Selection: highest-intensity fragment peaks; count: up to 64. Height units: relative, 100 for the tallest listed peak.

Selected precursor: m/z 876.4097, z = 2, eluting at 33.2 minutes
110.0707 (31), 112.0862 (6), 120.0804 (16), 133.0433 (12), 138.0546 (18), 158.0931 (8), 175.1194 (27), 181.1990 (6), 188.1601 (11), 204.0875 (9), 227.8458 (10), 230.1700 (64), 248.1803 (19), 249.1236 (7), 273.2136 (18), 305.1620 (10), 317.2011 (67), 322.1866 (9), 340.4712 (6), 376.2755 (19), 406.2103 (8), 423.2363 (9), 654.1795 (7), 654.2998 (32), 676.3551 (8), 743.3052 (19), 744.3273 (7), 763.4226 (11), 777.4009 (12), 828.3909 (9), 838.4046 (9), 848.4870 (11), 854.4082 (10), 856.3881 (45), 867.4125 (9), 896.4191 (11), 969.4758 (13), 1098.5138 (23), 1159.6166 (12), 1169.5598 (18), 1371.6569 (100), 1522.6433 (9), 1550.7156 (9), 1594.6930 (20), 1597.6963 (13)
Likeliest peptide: (tmt)-C(triox)STSSLLEAC(cam)TFR
Estimated confidence: 0.90
PTMs: a TMT 6/10/11-plex tag on the N-terminus, trioxidation on C1 and carbamidomethylation on C10 | Formula: C68[13C]4H119N18[15N]O27S2 | Calculated monoisotopic mass: 1750.8069 Da | Explained intensity: 56% | Bonds covered: 9 of 12 | Source protein: Serotransferrin (TF, P02787) | Neutral mass: 1750.805 Da | Order taken from the database: S2-S5
Fragment ions: 112.0862 -> imm R-NH3, 120.0804 -> imm F, 133.0433 -> imm C(cam), 158.0931 -> y1-NH3+, 175.1194 -> y1+, 230.1700 -> cleaved tag, 249.1236 -> int(TF), 305.1620 -> y2-NH3+, 322.1866 -> y2+, 406.2103 -> y3-NH3+, 423.2363 -> y3+, 654.2998 -> y5+, 743.3052 -> b5+, 828.3909 -> a6+, 856.3881 -> b6+, 867.4125 -> parent-H2O++, 896.4191 -> y7+, 969.4758 -> b7+, 1098.5138 -> b8+, 1169.5598 -> b9+, 1371.6569 -> y12+

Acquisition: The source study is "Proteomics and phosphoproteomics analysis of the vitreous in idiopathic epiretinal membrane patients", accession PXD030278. Sample: Homo sapiens. The study characterizes the vitreous proteome and phosphoproteome of patients with idiopathic epiretinal membrane, compared with patients with idiopathic macular hole as controls, to find fibrosis-related biomarkers and therapeutic targets. Samples were TMT-labelled and pooled, with parallel reaction monitoring used for verification. Recorded for this sample: material: vitreous humor. Protease for the digest: trypsin. Instrument: Orbitrap Exploris 480; fragmentation: HCD.